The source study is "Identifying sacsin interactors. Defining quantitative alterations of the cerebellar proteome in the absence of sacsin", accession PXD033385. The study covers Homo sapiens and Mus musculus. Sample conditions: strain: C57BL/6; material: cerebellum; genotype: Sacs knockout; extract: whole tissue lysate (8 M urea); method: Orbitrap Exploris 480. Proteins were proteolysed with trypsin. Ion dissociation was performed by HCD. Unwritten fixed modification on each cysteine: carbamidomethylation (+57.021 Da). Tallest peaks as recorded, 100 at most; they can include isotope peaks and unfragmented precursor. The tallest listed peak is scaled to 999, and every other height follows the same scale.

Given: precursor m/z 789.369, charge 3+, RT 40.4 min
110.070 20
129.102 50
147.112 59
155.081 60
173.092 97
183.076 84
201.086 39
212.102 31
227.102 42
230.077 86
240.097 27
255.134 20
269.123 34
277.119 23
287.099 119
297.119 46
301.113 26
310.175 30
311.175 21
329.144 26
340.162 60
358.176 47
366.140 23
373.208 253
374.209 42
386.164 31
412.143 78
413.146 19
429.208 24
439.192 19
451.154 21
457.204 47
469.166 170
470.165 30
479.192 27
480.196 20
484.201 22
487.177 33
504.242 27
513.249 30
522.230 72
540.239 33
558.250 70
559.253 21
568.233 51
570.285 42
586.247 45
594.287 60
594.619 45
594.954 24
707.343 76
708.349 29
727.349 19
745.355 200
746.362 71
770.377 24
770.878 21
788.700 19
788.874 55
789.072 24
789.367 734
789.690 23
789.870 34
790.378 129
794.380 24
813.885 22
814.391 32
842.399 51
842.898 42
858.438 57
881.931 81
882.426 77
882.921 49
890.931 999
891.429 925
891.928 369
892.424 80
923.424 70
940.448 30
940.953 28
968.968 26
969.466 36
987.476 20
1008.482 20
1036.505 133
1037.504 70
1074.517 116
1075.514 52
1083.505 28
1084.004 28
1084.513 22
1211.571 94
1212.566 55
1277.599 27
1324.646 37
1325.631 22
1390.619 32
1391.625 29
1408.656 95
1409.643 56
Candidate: EAGGN(deam)GVPGSSQLHSELPGSMPEK [almost certain, 99%]
Mods: deamidation on N5
Calculated monoisotopic mass: 2365.0856 Da
Bond coverage: 16 of 23
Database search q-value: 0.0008
Observed mass: 2365.085 Da
Peak labels: y17^2 = 890.931, y17^2 13C = 891.429, precursor^3 = 789.367, y17^2 13C2 = 891.928, y3 = 373.208, y7 = 745.355, b6-18 = 469.166, int(GGN(deam)G) = 287.099, y10 = 1074.517, a2 = 173.092, y11 = 1211.571, int(GGN(deam)) = 230.077, b2-18 = 183.076, y17-18^2 = 881.931, y17^2 13C3 = 892.424, b5-18 = 412.143, y17-18^2 13C = 882.426, y7 13C = 746.362, a7 = 558.250, b20-17^2 = 923.424, int(PG) = 155.081, y1 = 147.112, y8 = 858.438, y11 13C = 1212.566, y10 13C = 1075.514, b7-18 = 568.233, y16^2 = 842.399, y1-18 = 129.102, y17-18^2 13C2 = 882.921, int(PGSSQ) = 457.204, b4-18 = 297.119, b7 = 586.247, y3 13C = 374.209, y16^2 13C = 842.898, int(PGSSQL) = 570.285, int(PE) = 227.102, b2 = 201.086, y12 = 1324.646, y9-18 = 969.466, b6 = 487.177, y15^2 13C = 814.391, b6-18 13C = 470.165, y18^2 = 940.448, y18^2 13C = 940.953, y22^2 13C = 1084.004, y22^2 = 1083.505, b3-18 = 240.097, y4 = 504.242, int(GN(deam)GV) = 329.144, int(AGGN(deam)) = 301.113, y19^2 = 968.968, y14^2 = 770.377, y15^2 = 813.885, y22^2 13C2 = 1084.513, y14^2 13C = 770.878, a7 13C = 559.253, imm H = 110.070, y9 = 987.476, y7-18 = 727.349, b5-18 13C = 413.146